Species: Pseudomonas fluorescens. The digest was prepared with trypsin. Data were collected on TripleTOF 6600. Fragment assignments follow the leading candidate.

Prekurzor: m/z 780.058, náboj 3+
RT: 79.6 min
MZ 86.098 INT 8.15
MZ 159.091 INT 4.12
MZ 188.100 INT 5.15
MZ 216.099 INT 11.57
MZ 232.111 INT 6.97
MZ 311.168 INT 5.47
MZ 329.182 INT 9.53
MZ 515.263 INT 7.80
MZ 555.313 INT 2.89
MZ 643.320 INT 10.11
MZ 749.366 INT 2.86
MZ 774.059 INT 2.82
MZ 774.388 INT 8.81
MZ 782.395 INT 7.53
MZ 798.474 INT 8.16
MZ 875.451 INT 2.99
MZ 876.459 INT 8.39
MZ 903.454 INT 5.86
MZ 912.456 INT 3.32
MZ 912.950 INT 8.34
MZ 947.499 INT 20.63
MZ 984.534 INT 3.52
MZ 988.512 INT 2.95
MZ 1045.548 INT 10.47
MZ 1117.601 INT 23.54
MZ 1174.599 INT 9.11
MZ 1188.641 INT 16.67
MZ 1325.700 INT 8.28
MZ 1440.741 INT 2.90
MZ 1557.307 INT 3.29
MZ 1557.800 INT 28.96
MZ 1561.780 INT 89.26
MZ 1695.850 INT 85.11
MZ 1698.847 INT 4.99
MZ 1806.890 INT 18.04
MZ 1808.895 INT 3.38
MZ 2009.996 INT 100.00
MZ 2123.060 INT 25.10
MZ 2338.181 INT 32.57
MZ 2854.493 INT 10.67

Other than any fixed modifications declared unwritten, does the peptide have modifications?
No, none to report.

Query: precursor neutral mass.
By the relation M = (m/z − 1.00728) × 3, M is 2337.152 Da.

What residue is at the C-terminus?
It is arginine (R).

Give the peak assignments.
ion	m/z
y7	876.459
y8 +A	947.499
y10 +GI	1117.601
y11 +A	1188.641
y12 +H	1325.700
y13 +D	1440.741
y16 +PGT	1695.850
y17++ +Q	912.456
y18 +W	2009.996
y19 +L	2123.060
b2 +NT	216.099
b3 +L	329.182
b4 +W	515.263
b5 +Q	643.320
b15++	782.395
y17-NH3	1806.890
y17-H2O++	903.454
b3-H2O	311.168
a2	188.100
parent-H2O+++	774.059
parent-NH3+++	774.388
Imm-L/I	86.098
Imm-W	159.091

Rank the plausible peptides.
  NTLWQPGTDHAGIATQMLVER - 99%

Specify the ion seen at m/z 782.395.
You are looking at b15++ at m/z 782.395, which corresponds to the first 15 residues (NTLWQPGTDHAGIAT), charge 2+.

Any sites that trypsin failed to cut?
None present.